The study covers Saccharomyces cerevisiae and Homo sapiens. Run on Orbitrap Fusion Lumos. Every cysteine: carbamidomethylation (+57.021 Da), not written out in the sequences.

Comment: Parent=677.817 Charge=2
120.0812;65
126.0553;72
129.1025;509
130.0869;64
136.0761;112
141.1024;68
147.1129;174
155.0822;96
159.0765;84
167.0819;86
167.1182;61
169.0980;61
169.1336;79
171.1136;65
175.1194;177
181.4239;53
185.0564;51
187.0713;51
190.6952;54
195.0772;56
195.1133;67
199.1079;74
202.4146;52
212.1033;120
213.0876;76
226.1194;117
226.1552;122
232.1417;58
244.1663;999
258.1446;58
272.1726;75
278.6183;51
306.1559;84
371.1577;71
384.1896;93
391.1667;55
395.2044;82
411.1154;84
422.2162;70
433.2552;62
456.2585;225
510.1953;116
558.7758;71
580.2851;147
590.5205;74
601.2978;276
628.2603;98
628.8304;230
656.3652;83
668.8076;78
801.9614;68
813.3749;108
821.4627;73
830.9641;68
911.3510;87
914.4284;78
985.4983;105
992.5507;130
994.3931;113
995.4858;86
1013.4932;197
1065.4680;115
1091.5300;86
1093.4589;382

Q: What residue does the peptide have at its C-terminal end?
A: Lysine, i.e. K.

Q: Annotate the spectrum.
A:
147.1129: y1
244.1663: y2
656.3652: y6
911.3510: b7
129.1025: y1-H2O
130.0869: y1-NH3
226.1552: y2-H2O
601.2978: b5-H3PO4
813.3749: b7-H3PO4
914.4284: b8-H3PO4
994.3931: b8-H2O
1013.4932: b9-H3PO4
1093.4589: b9-H2O
628.8304: p-H3PO4++
668.8076: p-H2O++

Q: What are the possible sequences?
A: {"MLRMS[Phospho]PDTVPK": 0.99}

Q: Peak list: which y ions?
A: y1, y2 and y6.